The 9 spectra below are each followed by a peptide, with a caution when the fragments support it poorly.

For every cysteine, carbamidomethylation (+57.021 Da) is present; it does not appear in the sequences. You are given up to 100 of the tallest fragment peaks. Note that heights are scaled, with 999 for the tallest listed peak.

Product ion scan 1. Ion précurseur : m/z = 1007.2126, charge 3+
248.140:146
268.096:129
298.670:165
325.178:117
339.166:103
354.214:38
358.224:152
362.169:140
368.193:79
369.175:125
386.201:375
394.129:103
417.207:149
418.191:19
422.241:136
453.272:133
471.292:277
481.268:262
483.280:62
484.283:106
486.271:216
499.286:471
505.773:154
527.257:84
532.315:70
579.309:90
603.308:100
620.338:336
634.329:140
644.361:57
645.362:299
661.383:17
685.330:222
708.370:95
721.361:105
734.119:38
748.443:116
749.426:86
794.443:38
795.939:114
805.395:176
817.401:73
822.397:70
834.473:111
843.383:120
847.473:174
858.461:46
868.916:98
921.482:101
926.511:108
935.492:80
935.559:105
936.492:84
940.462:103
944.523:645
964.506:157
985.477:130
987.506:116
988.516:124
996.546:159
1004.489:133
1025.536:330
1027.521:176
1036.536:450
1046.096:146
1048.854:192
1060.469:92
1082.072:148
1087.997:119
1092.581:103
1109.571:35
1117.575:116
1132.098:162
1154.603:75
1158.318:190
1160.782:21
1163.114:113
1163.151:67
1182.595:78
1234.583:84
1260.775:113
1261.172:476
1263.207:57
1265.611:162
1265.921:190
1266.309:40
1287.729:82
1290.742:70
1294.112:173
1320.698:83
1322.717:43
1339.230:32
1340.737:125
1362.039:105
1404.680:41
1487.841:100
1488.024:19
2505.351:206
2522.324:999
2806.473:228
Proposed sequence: ITQGVPVYLFSDITPTPFVPYTVSHLK
Assignment confidence: fairly high
Molecular formula: C145H219N31O39
Monoisotopic mass: 3018.6106 Da
Precursor mass error: +1.8 ppm
Organism: Mus musculus
Precursor neutral mass: 3018.616 Da
Peptide ends: one end was not made by the enzyme
Order taken from the database: I1-Q3, G4-V5, P6-V7, L9-D12, I13-T16, P17-V19, Y21-V23, S24-K27
Fragment matches:
- 944.523: y8
- 1261.172: y22++
- 499.286: b5
- 471.292: a5
- 481.268: b5-H2O
- 847.473: y7
- 1163.114: y20++
- 926.511: y8-H2O
- 484.283: y4
- 579.309: b6-NH3
- 1320.698: b12
- 1287.729: y11
- 1154.603: y20-NH3++
- 644.361: y11++
- 858.461: b8
- 1339.230: y24++

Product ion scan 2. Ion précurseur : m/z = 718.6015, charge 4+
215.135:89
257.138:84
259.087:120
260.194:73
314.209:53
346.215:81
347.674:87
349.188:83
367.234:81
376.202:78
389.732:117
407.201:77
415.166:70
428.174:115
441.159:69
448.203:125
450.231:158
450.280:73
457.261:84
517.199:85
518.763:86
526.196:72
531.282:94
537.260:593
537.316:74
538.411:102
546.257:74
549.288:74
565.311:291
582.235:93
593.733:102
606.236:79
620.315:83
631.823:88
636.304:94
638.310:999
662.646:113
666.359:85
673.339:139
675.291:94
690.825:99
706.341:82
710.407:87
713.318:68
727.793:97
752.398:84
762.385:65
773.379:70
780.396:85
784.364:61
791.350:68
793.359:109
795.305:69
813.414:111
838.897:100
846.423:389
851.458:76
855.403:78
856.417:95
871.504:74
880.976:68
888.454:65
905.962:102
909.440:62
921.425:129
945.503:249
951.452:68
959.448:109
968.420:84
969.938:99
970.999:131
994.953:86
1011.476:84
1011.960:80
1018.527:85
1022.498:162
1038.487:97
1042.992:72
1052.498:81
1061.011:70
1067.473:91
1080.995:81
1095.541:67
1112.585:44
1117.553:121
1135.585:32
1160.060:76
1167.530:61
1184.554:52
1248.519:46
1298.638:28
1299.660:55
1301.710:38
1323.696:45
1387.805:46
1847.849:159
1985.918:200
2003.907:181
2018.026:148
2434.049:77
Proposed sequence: GASVHIEPYTELYHYSSSVITSSSTR
Assignment confidence: fairly high
Molecular formula: C126H191N33O44
Monoisotopic mass: 2870.3723 Da
Precursor mass error: +1.6 ppm
Organism: Mus musculus
Precursor neutral mass: 2870.377 Da
Peptide ends: one end was not made by the enzyme
Order taken from the database: G1-I6, P8-Y9, T10-E11, L12-Y13, H14-S16, T25-R26
Fragment matches:
- 638.310: y6
- 537.260: y5
- 565.311: b6
- 2003.907: b18-H2O
- 1847.849: b16
- 450.231: y4
- 1117.553: b20++
- 959.448: y17++
- 347.674: b7++
- 1011.476: b18++
- 706.341: y13++
- 1080.995: y19-NH3++
- 376.202: y7++
- 537.316: a6
- 773.379: b8-H2O
- 1061.011: b19++
- 314.209: int. VIT
- 1184.554: b11
- 1298.638: b24++

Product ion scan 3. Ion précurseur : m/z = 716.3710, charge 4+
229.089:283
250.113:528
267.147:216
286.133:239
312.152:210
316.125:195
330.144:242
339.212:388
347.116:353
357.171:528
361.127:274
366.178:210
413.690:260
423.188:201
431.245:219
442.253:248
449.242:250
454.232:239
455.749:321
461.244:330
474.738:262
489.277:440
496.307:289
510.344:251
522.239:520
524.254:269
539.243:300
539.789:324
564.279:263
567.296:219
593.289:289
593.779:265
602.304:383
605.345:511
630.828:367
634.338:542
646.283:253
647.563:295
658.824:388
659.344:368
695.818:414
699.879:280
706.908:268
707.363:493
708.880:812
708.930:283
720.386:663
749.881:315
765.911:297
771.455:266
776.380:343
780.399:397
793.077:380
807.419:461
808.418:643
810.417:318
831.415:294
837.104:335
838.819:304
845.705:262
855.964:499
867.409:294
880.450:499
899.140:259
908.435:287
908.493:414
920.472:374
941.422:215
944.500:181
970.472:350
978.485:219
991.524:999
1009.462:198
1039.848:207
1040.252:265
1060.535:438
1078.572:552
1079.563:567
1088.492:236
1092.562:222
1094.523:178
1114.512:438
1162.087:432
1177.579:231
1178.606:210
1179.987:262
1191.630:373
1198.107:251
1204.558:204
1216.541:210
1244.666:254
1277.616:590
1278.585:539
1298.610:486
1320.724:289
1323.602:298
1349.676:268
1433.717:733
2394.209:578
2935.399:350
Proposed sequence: unknown
Precursor neutral mass: 2861.455 Da

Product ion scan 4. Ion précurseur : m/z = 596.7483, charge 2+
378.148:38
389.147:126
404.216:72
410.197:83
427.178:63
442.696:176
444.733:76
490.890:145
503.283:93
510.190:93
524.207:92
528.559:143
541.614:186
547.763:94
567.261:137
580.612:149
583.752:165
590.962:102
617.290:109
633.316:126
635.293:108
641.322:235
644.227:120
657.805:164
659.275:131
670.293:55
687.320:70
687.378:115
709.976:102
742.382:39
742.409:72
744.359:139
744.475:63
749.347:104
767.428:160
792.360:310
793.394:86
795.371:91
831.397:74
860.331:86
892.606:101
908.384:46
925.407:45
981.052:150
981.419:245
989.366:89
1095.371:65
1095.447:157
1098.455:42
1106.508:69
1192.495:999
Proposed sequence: PDGMCIDAEGK
Assignment confidence: medium
Precursor neutral mass: 1191.482 Da
Fragment matches:
- 1192.495: precursor
- 792.360: y7
- 1095.447: y10
- 989.366: b9
- 860.331: b8
- 404.216: y4

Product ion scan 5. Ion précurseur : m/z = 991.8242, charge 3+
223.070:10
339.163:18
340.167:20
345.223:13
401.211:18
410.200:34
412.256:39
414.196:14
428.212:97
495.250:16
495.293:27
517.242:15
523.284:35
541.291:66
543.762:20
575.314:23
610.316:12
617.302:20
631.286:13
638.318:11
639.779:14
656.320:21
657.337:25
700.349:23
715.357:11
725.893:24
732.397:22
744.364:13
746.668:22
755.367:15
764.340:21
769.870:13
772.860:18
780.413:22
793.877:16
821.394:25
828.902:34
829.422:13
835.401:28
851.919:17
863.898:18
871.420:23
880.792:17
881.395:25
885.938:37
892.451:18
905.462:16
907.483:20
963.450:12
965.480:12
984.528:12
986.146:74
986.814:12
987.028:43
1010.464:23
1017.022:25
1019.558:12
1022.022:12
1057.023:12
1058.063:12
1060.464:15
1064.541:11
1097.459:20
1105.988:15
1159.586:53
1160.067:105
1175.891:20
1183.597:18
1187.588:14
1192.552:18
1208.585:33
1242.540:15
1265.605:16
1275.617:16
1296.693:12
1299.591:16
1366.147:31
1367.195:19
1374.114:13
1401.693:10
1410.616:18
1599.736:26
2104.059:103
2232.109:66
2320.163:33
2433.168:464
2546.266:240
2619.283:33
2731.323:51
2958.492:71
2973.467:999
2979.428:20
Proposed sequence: ELGGAIDSGAAYVLEQASSHIGN[+0.9840]STQAAVR
Assignment confidence: medium
Precursor neutral mass: 2972.451 Da
Fragment matches:
- 2973.467: precursor
- 2433.168: y24
- 2546.266: y25
- 428.212: b5
- 986.146: precursor-NH3+++
- 541.291: b6
- 1159.586: y23++
- 2731.323: y28
- 523.284: b6-H2O
- 410.200: b5-H2O
- 828.902: y16++
- 1208.585: y24-NH3++
- 1366.147: y28++
- 871.420: b10
- 700.349: y14++
- 732.397: y7
- 656.320: b7
- 339.163: b4-H2O
- 755.367: y15-H2O++
- 829.422: y8-H2O
- 345.223: y3
- 638.318: b7-H2O

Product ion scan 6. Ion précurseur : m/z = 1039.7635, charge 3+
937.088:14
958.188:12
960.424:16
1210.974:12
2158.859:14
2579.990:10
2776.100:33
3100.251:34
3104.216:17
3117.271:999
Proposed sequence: NLNPVCGDDGQTYSNPCMLCHENLMR with a sodium ion in place of a proton (+21.982 Da) (unlocalised)
Assignment confidence: low
Precursor neutral mass: 3116.269 Da
Fragment matches:
- 3117.271: precursor
- 2776.100: y23
- 2158.859: b19
- 2579.990: y21

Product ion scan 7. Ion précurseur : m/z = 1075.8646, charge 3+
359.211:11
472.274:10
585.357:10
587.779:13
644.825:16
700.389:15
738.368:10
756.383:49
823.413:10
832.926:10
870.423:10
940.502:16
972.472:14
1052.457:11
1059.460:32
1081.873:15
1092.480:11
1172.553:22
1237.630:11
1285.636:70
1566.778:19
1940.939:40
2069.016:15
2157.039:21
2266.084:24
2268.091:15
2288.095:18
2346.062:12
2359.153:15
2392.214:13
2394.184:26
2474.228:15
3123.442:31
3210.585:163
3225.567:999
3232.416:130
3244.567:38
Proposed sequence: M[+15.9949]QHLNPD[-18.0106]PQLIPDQITTDVNPECLVSPR
Assignment confidence: very low
Not ruled out: MQHLNP[+15.9949]D[-18.0106]PQLIPDQITTDVNPECLVSPR - very low
The fragments leave the site open.
Precursor neutral mass: 3224.572 Da
Fragment matches, assuming the first:
- 3225.567: precursor
- 1285.636: b11
- 1940.939: b17
- 1059.460: b9
- 1172.553: b10
- 2392.214: y21

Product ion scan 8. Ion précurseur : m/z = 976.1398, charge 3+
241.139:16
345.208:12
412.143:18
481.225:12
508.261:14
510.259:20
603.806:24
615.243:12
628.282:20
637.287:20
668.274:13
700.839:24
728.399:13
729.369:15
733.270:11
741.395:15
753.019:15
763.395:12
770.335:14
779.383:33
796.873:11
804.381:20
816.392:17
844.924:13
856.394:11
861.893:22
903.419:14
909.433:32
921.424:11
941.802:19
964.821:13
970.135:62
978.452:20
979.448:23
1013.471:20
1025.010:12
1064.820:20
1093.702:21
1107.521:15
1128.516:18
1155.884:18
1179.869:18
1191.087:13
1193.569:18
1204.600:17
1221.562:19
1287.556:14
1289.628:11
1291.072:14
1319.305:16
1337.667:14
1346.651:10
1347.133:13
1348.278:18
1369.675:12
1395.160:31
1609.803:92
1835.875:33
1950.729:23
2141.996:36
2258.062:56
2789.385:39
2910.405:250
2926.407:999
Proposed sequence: HPNGTQETILLN[+0.9840]HTFNETQIEWFR
Assignment confidence: fairly high
Molecular formula: C131H192N36O41
Monoisotopic mass: 2925.4046 Da
Precursor mass error: -2.4 ppm
Organism: Mus musculus
Precursor neutral mass: 2925.398 Da
Order taken from the database: G4-I9, H13-T14, F15-E21, W22-R24
Fragment matches:
- 2926.407: precursor
- 970.135: precursor-H2O+++
- 2789.385: y23
- 779.383: b14++
- 1835.875: y14
- 909.433: y14-H2O++
- 1395.160: y23++
- 979.448: b9 M+1
- 861.893: y13++
- 804.381: y12++
- 978.452: b9
- 1337.667: y22-H2O++
- 508.261: y3
- 1369.675: y10
- 481.225: b9-NH3++
- 1289.628: y21++
- 1346.651: y22++

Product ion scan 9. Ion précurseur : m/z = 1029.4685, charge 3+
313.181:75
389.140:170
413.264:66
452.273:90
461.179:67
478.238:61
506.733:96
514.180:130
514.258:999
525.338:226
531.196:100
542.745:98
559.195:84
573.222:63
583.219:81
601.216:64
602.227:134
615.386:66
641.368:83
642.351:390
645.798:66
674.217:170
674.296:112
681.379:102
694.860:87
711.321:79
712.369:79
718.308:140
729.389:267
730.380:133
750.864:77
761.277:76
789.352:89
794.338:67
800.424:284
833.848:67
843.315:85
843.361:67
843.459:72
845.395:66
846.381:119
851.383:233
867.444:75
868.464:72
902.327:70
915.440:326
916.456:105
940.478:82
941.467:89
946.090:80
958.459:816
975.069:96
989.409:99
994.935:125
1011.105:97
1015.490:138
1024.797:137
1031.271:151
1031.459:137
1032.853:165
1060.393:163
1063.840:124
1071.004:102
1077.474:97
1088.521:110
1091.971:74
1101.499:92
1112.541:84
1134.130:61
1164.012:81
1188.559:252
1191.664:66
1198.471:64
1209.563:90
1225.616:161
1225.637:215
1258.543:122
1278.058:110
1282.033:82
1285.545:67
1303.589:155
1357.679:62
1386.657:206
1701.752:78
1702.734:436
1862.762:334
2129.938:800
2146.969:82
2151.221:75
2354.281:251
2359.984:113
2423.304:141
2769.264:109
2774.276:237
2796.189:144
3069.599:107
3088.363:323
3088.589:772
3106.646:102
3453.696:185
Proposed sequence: ALGALVDSCAPGLCPDWDSWDASKPVNNA
Assignment confidence: high
Molecular formula: C133H200N36O45S2
Monoisotopic mass: 3085.3910 Da
Precursor mass error: -2.4 ppm
Organism: Mus musculus
Precursor neutral mass: 3085.384 Da
Peptide ends: one end was not made by the enzyme
Order taken from the database: A1-A4, L5-V6, D7-S8, C9-A10, P11-G12, P15-W17, S19-W20, P25-V26, N27-A29
Fragment matches:
- 514.258: y5
- 958.459: b10
- 642.351: y6
- 915.440: y9
- 800.424: y8
- 729.389: y7
- 1188.559: y11
- 851.383: y15++
- 525.338: b6
- 1225.616: b13
- 1303.589: y12
- 2359.984: y21
- 1278.058: b24-H2O++
- 2769.264: b26
- 559.195: int. CPDW
- 1112.541: b12
- 712.369: y7-NH3
- 1701.752: y15
- 313.181: b4
- 1091.971: y20-NH3++
- 794.338: y14-NH3++

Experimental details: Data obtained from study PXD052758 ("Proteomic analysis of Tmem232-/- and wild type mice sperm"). Organism(s): Mus musculus. Enzyme: trypsin. Which instrument? timsTOF Pro. Where isotope peaks gave a fragment's charge, it was converted to its singly charged m/z.